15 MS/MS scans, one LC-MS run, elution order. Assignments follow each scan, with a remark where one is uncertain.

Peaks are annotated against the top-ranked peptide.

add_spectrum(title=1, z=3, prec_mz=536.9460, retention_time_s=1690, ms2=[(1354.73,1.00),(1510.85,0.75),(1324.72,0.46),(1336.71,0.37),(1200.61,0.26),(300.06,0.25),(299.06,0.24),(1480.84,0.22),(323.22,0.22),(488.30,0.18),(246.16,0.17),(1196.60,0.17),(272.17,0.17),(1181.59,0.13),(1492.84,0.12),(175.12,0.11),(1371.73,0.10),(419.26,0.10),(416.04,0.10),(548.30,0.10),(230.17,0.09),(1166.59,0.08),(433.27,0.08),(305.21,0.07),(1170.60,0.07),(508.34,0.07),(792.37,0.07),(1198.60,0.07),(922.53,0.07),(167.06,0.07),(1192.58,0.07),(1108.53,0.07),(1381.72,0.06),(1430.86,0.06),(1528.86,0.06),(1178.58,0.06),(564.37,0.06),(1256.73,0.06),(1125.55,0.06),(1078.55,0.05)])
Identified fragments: [(305.21, "whole tag"), (433.27, "b1"), (508.34, "y2"), (922.53, "y5")]
Possible peptides:
1. (tmtpro)-QS(ph)SEREGK(tmtpro) - low, 55%
2. (tmtpro)-QSS(ph)EREGK(tmtpro) - very low, 35%
Localization is not certain.

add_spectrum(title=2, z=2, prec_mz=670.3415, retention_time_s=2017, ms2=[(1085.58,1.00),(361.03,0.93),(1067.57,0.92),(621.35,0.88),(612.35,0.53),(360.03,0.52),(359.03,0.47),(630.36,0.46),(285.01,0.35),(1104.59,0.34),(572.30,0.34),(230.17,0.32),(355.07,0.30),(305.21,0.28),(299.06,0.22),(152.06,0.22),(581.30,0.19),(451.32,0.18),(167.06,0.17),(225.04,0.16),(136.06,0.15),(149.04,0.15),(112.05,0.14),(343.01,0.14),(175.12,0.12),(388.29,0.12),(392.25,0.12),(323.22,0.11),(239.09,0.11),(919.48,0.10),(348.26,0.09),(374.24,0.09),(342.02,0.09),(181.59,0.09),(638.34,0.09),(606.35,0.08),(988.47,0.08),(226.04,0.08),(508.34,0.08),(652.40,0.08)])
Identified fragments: [(305.21, "whole tag"), (392.25, "b1"), (451.32, "y1"), (508.34, "y2"), (621.35, "p-H3PO4++"), (652.40, "y4")]
Possible peptides:
1. (tmtpro)-SS(ph)EGSGK(tmtpro) - moderate, 80%
2. (tmtpro)-S(ph)SEGSGK(tmtpro) - very low, 5%
Localization is not certain.

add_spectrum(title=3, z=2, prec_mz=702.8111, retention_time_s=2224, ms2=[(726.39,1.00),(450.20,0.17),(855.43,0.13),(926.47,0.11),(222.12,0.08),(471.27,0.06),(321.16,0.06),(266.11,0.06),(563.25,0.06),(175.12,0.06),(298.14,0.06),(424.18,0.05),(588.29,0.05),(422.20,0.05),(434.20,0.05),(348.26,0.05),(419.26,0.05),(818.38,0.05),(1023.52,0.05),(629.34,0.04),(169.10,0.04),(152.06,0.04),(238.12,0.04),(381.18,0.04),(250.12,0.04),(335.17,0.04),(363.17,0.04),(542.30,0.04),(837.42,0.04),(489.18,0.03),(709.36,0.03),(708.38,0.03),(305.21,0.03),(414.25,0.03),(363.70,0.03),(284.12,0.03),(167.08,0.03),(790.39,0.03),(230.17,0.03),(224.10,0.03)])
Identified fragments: [(169.10, "PA internal"), (175.12, "y1"), (284.12, "b3-H3PO4"), (298.14, "PAE internal"), (363.70, "y8++"), (381.18, "b4-H3PO4"), (414.25, "y4"), (471.27, "y5"), (542.30, "y6"), (629.34, "y7"), (708.38, "y8-H2O"), (709.36, "y8-NH3"), (726.39, "y8"), (837.42, "y9-H2O"), (855.43, "y9"), (926.47, "y10"), (1023.52, "y11")]
Possible peptides:
1. (ac)-ATS(ph)PAEPSAGPAAR - high, 85%
2. (ac)-AT(ph)SPAEPSAGPAAR - very low, 15%
Localization is not certain.
Mods: acetylation on the N-terminus and phosphorylation on S3 | Error: -0.4 ppm | Intensity explained: 62% | Protein match: Homeobox protein SIX5 (Six5, P70178)

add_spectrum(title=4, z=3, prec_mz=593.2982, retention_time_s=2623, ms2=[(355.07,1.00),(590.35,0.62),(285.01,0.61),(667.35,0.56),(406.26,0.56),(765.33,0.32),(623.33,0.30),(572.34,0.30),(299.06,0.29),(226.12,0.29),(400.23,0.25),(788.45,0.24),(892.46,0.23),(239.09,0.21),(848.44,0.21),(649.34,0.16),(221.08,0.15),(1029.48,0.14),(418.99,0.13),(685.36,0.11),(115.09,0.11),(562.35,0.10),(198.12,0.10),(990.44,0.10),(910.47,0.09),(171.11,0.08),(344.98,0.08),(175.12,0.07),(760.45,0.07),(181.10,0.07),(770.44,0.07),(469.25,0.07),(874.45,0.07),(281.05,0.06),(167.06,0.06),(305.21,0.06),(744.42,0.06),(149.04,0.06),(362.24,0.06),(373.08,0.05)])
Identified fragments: [(175.12, "y1"), (198.12, "PQ-CO internal"), (226.12, "PQ internal"), (305.21, "whole tag"), (400.23, "y3"), (406.26, "b1"), (469.25, "y4-H3PO4"), (562.35, "a3"), (572.34, "b3-H2O"), (590.35, "b3"), (667.35, "y6-H3PO4"), (760.45, "a5"), (765.33, "y6"), (770.44, "b5-H2O"), (788.45, "b5"), (892.46, "y8-H3PO4"), (990.44, "y8")]
Possible peptides:
1. (tmtpro)-TPSPTPQPTS(ph)PQR - very high, 98%
Mods: a TMTpro tag on the N-terminus and phosphorylation on S10 | Error: -0.3 ppm | Intensity explained: 49% | Protein match: Microtubule-associated serine/threonine-protein kinase 4 (Mast4, Q811L6)

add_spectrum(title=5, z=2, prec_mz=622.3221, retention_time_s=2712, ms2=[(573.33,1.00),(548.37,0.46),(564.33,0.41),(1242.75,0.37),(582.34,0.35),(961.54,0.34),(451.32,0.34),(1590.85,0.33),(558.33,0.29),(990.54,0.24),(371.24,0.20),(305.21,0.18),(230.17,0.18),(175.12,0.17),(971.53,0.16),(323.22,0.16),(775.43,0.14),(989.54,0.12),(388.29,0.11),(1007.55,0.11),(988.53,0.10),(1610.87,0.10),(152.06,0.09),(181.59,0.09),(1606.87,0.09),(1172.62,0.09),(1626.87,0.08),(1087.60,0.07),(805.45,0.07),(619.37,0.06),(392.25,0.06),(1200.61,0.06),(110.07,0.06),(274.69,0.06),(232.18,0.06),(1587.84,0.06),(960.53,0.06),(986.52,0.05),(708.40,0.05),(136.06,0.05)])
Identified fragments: [(175.12, "y1"), (305.21, "whole tag"), (371.24, "y3"), (392.25, "b1"), (573.33, "p-H3PO4++"), (619.37, "b3"), (775.43, "b5-H3PO4")]
Possible peptides:
1. (tmtpro)-SNLSS(ph)PVR - high, 85%
2. (tmtpro)-SNLS(ph)SPVR - very low, 15%
Localization is not certain.
Mods: a TMTpro tag on the N-terminus and phosphorylation on S5 | Error: +0.2 ppm | Intensity explained: 26% | Protein match: Centromere protein R (Itgb3bp, Q9CQ82)

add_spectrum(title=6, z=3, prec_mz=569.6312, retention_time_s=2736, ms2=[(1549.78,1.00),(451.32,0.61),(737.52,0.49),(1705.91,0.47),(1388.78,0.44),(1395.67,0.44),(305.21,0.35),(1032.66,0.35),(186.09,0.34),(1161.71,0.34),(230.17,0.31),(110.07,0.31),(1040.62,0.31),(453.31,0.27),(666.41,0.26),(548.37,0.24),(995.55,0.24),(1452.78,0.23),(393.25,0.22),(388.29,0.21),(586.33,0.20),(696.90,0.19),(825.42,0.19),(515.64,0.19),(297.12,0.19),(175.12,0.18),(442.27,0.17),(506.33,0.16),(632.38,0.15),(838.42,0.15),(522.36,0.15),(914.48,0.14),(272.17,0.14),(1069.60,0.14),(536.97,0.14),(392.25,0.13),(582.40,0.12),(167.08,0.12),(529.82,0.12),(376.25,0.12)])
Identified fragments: [(110.07, "H immonium"), (305.21, "whole tag"), (376.25, "b1"), (451.32, "y1"), (522.36, "y2"), (536.97, "p-H3PO4+++"), (666.41, "y4")]
Possible peptides:
1. (tmtpro)-ALS(ph)M(ox)THGSAK(tmtpro) - low, 50%
2. (tmtpro)-ALSM(ox)T(ph)HGSAK(tmtpro) - very low, 35%
Localization is not certain.
Protein match: Sodium-dependent phosphate transporter 2 (Slc20a2, Q80UP8)

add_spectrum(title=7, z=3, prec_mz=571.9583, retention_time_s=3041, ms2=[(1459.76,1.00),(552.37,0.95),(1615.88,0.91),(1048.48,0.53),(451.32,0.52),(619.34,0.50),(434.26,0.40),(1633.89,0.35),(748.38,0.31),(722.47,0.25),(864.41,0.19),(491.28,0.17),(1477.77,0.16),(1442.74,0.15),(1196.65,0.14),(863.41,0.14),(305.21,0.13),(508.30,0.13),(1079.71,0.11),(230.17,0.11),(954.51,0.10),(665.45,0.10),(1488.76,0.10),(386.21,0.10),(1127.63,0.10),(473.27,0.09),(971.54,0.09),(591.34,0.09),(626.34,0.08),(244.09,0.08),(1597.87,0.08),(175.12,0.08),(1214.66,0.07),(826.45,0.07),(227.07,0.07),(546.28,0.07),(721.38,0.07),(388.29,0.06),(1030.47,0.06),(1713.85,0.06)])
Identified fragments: [(175.12, "y1"), (305.21, "whole tag"), (386.21, "y3"), (546.28, "b3-H3PO4"), (626.34, "y5-NH3"), (721.38, "b12-H3PO4++"), (826.45, "y7-NH3"), (954.51, "y9-NH3"), (971.54, "y9"), (1127.63, "y11"), (1196.65, "y12-H3PO4"), (1713.85, "p")]
Possible peptides:
1. (tmtpro)-DS(ph)GVGASLTRPNR - high, 90%
Mods: a TMTpro tag on the N-terminus and phosphorylation on S2 | Error: -0.0 ppm | Intensity explained: 12% | Protein match: StAR-related lipid transfer protein 13 (Stard13, Q923Q2)
Another precursor seems to contribute: (tmtpro)-EGQEDQGLTK(tmtpro), charge 3, m/z 571.65; its peaks: y1 451.32, b2 491.28, y2 552.37, b3 619.34, y3 665.45, y4 722.47, b4 748.38, b5 863.41, b7 1048.48

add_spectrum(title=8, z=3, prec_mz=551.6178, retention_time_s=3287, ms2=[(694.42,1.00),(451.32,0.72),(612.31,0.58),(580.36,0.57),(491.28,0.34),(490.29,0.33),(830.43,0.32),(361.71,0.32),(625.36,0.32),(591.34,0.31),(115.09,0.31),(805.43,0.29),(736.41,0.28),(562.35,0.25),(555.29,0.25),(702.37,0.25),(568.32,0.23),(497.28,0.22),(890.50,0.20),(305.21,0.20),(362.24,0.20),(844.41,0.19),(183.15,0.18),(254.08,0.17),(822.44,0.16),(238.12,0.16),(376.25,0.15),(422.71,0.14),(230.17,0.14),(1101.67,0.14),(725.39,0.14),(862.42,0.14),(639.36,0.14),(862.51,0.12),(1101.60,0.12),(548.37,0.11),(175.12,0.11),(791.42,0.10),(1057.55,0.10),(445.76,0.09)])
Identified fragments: [(305.21, "whole tag"), (376.25, "b1"), (451.32, "y1"), (490.29, "b2"), (562.35, "y2-H2O"), (580.36, "y2"), (591.34, "b3"), (862.42, "b6-H3PO4")]
Possible peptides:
1. (tmtpro)-ANTSS(ph)DLEK(tmtpro) - low, 60%
2. (tmtpro)-ANTS(ph)SDLEK(tmtpro) - very low, 35%
Localization is not certain.
Protein match: E3 SUMO-protein ligase RanBP2 (Ranbp2, Q9ERU9)
Another precursor seems to contribute: (tmtpro)-GEPGGAGPIGPPGER, charge 3, m/z 551.30; its peaks: y1 175.12, b2 491.28, y5 555.29, y6 612.31, b5 702.37, y7 725.39, y8 822.44, b7 830.43

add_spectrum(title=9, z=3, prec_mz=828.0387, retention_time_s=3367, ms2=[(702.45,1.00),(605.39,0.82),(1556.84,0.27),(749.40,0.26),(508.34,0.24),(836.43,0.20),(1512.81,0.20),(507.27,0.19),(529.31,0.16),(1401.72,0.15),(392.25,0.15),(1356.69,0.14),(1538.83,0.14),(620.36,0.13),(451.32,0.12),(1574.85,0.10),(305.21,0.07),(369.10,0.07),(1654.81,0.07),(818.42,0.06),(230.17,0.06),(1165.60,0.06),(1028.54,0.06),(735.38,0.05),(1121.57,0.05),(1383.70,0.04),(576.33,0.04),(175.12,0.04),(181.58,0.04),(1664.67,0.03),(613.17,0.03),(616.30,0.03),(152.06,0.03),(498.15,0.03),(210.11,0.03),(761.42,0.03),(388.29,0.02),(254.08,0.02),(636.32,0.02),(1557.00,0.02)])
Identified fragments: [(305.21, "whole tag"), (392.25, "b1"), (451.32, "y1"), (507.27, "b2"), (508.34, "y2"), (605.39, "y3"), (620.36, "b3"), (702.45, "y4"), (749.40, "b4"), (818.42, "b5-H2O"), (836.43, "b5")]
Possible peptides:
1. (tmtpro)-SDIESSSDDEDS(ph)EPPGK(tmtpro) - low, 40%
2. (tmtpro)-SDIESSS(ph)DDEDSEPPGK(tmtpro) - low, 40%
3. (tmtpro)-SDIESS(ph)SDDEDSEPPGK(tmtpro) - very low, 20%
Localization is not certain.
Protein match: Ceramide synthase 6 (Cers6, Q8C172)

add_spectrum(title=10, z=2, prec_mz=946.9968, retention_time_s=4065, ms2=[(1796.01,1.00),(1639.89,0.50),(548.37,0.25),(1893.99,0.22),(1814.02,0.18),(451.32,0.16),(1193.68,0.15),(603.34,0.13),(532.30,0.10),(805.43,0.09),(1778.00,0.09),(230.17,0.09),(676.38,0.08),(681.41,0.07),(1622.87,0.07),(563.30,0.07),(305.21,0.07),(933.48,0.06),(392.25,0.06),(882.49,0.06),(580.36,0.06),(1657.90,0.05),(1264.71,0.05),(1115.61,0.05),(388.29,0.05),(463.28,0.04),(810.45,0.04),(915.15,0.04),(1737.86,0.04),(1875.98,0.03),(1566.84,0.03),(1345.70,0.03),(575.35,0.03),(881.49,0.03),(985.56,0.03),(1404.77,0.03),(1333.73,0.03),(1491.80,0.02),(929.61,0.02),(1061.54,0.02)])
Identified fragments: [(305.21, "whole tag"), (392.25, "b1"), (451.32, "y1"), (463.28, "b2"), (532.30, "b3-H3PO4"), (580.36, "y2"), (603.34, "b4-H3PO4"), (681.41, "y3"), (810.45, "y4"), (881.49, "y5"), (985.56, "b8-H3PO4")]
Possible peptides:
1. (tmtpro)-SAS(ph)APTLAETEK(tmtpro) - high, 95%
Mods: a TMTpro tag on the N-terminus, phosphorylation on S3 and a TMTpro tag on K12 | Error: +0.1 ppm | Intensity explained: 19% | Protein match: PTPRF interacting protein, binding protein 1 (liprin beta 1) (Ppfibp1, F6YZ95)

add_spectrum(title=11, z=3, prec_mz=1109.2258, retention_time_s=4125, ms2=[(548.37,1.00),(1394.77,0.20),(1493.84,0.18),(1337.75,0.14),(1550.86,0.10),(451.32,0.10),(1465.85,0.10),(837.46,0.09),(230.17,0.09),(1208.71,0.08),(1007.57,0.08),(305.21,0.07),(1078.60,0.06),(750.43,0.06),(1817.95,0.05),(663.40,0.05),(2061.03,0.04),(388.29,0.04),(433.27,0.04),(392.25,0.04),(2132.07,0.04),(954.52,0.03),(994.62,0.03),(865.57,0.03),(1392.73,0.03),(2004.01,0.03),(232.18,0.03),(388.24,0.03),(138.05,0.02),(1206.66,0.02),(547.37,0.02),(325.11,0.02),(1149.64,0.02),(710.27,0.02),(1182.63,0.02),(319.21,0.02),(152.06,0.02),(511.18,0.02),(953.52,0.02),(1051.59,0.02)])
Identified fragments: [(305.21, "whole tag"), (433.27, "b1"), (451.32, "y1"), (548.37, "y2"), (663.40, "y3"), (750.43, "y4"), (837.46, "y5"), (865.57, "b2"), (994.62, "b3"), (1007.57, "y7"), (1078.60, "y8"), (1149.64, "y9"), (1206.66, "y10"), (1208.71, "b5"), (1337.75, "b6"), (1392.73, "y12"), (1394.77, "b7"), (1465.85, "a8"), (1493.84, "b8"), (1550.86, "b9")]
Possible peptides:
1. (tmtpro)-QK(tmtpro)EDVEGVGTS(ph)DGEGAAGLSSDPK(tmtpro) - moderate, 70%
2. (tmtpro)-QK(tmtpro)EDVEGVGT(ph)SDGEGAAGLSSDPK(tmtpro) - very low, 30%
Localization is not certain.
Protein match: Anaphase-promoting complex subunit CDC26 (Cdc26, Q99JP4)

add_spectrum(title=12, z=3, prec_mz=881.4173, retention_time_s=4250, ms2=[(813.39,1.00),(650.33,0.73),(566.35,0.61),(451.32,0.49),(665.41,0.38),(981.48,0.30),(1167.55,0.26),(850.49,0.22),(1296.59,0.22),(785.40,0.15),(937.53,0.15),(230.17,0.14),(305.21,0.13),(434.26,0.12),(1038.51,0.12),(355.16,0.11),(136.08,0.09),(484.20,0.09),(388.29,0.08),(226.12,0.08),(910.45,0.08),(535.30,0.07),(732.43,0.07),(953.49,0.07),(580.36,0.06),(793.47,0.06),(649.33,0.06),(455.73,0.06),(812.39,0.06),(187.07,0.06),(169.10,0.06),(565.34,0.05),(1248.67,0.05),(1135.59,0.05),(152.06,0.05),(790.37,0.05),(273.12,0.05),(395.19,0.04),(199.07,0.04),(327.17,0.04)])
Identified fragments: [(136.08, "Y immonium"), (169.10, "PA internal"), (187.07, "GE internal"), (226.12, "PAG internal"), (273.12, "SGQ internal"), (305.21, "whole tag"), (355.16, "PAGE internal"), (434.26, "b1"), (451.32, "y1"), (484.20, "PAGEE internal"), (535.30, "b2"), (566.35, "y2"), (650.33, "b3"), (665.41, "y3"), (785.40, "a4"), (793.47, "y4"), (813.39, "b4"), (850.49, "y5"), (910.45, "b5"), (937.53, "y6"), (953.49, "a6"), (981.48, "b6"), (1038.51, "b7"), (1135.59, "y8-H3PO4"), (1167.55, "b8"), (1248.67, "y9-H3PO4"), (1296.59, "b9")]
Possible peptides:
1. (tmtpro)-ETDYPAGEELS(ph)ESGQVDK(tmtpro) - very high, 98%
Mods: a TMTpro tag on the N-terminus, phosphorylation on S11 and a TMTpro tag on K18 | Error: +0.3 ppm | Intensity explained: 88% | Protein match: C-Jun-amino-terminal kinase-interacting protein 4 (Spag9, Q58A65)

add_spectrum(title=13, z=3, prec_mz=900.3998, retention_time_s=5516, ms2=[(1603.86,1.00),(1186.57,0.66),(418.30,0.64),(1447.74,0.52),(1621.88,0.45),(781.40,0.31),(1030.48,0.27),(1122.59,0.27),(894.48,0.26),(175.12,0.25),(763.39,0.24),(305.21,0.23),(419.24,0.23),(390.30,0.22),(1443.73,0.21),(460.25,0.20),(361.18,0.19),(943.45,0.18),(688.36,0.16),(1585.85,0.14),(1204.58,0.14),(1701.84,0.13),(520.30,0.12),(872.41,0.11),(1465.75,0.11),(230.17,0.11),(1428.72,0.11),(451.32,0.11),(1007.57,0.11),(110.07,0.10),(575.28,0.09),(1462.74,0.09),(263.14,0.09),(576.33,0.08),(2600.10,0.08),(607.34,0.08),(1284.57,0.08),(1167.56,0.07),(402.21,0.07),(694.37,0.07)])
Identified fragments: [(175.12, "y1"), (305.21, "whole tag"), (361.18, "y3"), (460.25, "y4"), (520.30, "b2"), (575.28, "y5"), (607.34, "b3"), (688.36, "y6"), (694.37, "b4"), (763.39, "b5-H2O"), (781.40, "b5"), (872.41, "y8-H3PO4"), (894.48, "b6"), (943.45, "y9-H3PO4"), (1007.57, "b7"), (1030.48, "y10-H3PO4"), (1122.59, "b8")]
Possible peptides:
1. (tmtpro)-SQSSSLLDMGNM(ox)SAS(ph)DLDVADR - high, 95%
Mods: a TMTpro tag on the N-terminus, oxidation on M12 and phosphorylation on S15 | Error: -0.4 ppm | Intensity explained: 37% | Protein match: Exocyst complex component 1 (Exoc1, Q8R3S6)

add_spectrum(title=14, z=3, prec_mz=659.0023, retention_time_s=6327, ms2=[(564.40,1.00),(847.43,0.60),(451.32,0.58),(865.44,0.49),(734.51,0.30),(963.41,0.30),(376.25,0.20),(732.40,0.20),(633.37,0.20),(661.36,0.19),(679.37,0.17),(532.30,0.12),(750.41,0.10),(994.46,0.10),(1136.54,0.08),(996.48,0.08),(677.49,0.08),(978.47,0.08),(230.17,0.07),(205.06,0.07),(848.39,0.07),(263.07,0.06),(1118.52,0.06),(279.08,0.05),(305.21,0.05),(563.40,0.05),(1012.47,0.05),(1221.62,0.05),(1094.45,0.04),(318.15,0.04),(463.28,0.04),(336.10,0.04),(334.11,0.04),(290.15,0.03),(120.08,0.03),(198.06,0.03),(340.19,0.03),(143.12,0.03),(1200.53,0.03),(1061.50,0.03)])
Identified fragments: [(120.08, "F immonium"), (205.06, "M(ox)G internal"), (279.08, "MM(ox) internal"), (305.21, "whole tag"), (318.15, "M(ox)GI internal"), (336.10, "MM(ox)G internal"), (376.25, "b1"), (451.32, "y1"), (463.28, "b2"), (532.30, "b3-H3PO4"), (564.40, "y2"), (677.49, "y3"), (679.37, "b4-H3PO4"), (734.51, "y4"), (750.41, "b5-H3PO4"), (848.39, "b5"), (865.44, "b6-H3PO4"), (963.41, "b6"), (996.48, "b7-H3PO4"), (1094.45, "b7"), (1200.53, "b9-H3PO4")]
Possible peptides:
1. (tmtpro)-ASS(ph)FADMM(ox)GILK(tmtpro) - high, 90%
2. (tmtpro)-ASS(ph)FADM(ox)MGILK(tmtpro) - very low, 5%
Localization is not certain.
Mods: a TMTpro tag on the N-terminus, phosphorylation on S3, oxidation on M8 and a TMTpro tag on K12 | Error: -0.1 ppm | Intensity explained: 66% | Protein match: Mitochondrial fission regulator 1-like (Mtfr1l, Q9CWE0)

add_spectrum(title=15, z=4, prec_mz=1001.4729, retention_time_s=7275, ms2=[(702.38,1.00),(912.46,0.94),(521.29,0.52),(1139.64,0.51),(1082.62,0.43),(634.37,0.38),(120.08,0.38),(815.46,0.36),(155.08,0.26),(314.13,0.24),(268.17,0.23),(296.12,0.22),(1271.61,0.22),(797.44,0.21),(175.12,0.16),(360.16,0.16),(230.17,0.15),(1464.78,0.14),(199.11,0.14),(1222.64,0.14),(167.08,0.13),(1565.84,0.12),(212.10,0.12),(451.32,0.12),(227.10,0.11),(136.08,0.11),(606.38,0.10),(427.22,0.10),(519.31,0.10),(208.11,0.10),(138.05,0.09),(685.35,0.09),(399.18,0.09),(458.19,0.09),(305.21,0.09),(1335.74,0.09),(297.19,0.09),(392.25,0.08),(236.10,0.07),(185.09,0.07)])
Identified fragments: [(120.08, "F immonium"), (136.08, "Y immonium"), (155.08, "GP internal"), (167.08, "PS-H2O internal"), (175.12, "y1"), (185.09, "PS internal"), (199.11, "PT internal"), (212.10, "GPG internal"), (227.10, "PE internal"), (268.17, "LGP internal"), (296.12, "DPT-H2O internal"), (305.21, "whole tag"), (314.13, "DPT internal"), (360.16, "DPF internal"), (392.25, "b1"), (427.22, "PESL internal"), (458.19, "PTGSD internal"), (521.29, "b2"), (606.38, "a3"), (634.37, "b3"), (685.35, "y6-NH3"), (702.38, "y6"), (797.44, "b4"), (815.46, "y7"), (912.46, "b5"), (1082.62, "y10"), (1139.64, "y11"), (1271.61, "b8"), (1565.84, "y15")]
Possible peptides:
1. (tmtpro)-SEIYDPFDPTGSDSS(ph)PPSSSPESLGPGLLPSEITR - very low, 30%
2. (tmtpro)-SEIYDPFDPTGSDSSPPSSS(ph)PESLGPGLLPSEITR - very low, 25%
3. (tmtpro)-SEIYDPFDPTGS(ph)DSSPPSSSPESLGPGLLPSEITR - very low, 5%
4. (tmtpro)-SEIYDPFDPTGSDS(ph)SPPSSSPESLGPGLLPSEITR - very low, 5%
Localization is not certain.

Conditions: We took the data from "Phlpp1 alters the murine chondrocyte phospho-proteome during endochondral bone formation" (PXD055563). Derived from Mus musculus. The sample: material: chondrocytes; extract: phosphopeptide enriched (Fe-NTA); fraction: 03. Proteins were subjected to digestion with trypsin. Instrument of acquisition: Orbitrap Fusion Lumos.